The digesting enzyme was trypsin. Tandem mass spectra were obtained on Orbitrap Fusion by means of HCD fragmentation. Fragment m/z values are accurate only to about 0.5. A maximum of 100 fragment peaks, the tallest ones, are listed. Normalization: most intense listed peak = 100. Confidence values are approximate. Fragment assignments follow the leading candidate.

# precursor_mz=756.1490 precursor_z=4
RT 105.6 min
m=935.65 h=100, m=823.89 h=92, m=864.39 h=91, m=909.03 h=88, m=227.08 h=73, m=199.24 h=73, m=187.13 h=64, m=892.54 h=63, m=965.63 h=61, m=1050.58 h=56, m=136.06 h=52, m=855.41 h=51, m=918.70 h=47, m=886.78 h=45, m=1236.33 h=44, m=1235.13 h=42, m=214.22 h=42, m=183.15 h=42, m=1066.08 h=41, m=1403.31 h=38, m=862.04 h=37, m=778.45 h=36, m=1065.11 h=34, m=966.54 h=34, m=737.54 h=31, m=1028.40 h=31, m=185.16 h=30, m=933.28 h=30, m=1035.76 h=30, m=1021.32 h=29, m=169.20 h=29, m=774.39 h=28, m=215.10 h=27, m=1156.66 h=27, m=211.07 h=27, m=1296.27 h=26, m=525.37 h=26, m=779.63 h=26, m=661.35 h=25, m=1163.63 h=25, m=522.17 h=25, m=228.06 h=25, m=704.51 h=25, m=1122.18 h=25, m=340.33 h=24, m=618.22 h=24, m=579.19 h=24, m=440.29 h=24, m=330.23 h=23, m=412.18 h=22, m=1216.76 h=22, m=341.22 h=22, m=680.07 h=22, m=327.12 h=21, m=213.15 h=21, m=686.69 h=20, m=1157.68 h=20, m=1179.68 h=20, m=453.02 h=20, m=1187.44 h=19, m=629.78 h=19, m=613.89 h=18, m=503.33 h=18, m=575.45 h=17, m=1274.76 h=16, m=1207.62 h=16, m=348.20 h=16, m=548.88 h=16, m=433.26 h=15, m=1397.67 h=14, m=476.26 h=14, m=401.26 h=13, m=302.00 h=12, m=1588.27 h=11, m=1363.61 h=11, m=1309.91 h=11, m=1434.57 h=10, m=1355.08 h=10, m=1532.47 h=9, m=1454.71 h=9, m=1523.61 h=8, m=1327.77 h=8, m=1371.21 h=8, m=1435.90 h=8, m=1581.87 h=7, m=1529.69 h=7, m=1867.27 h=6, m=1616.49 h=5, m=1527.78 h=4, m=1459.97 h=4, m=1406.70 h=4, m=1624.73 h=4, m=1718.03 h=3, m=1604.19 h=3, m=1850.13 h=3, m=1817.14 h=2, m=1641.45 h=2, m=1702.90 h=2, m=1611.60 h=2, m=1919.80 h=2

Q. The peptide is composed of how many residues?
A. 26 amino acid residues.

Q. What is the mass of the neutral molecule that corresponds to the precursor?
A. (m/z − 1.00728) × 4 = 3020.567 Da.

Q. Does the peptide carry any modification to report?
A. The answer is no.

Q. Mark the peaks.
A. {"401.26": "y3+ +LIR", "855.41": "y7+", "548.88": "y9++ +KI", "680.07": "y11++ +FD", "909.03": "y15++", "965.63": "y16++ +I", "686.69": "y17+++ +Q", "1065.11": "y18++ +A", "1122.18": "y19++ +N", "1235.13": "y21++ +PE", "227.08": "b2+ +LL", "440.29": "b4+ +VN", "1435.90": "b13+", "199.24": "a2+", "525.37": "a5+", "823.89": "y21+++ or b15-H2O++", "1454.71": "y25++ or y12-NH3+"}

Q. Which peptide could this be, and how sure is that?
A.
1. LLVNLPENAQIDDDLFDKIHDAMLIR (0.99)

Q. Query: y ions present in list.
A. y3, y7, y9, y11, y15, y16, y17, y18, y19 and y21.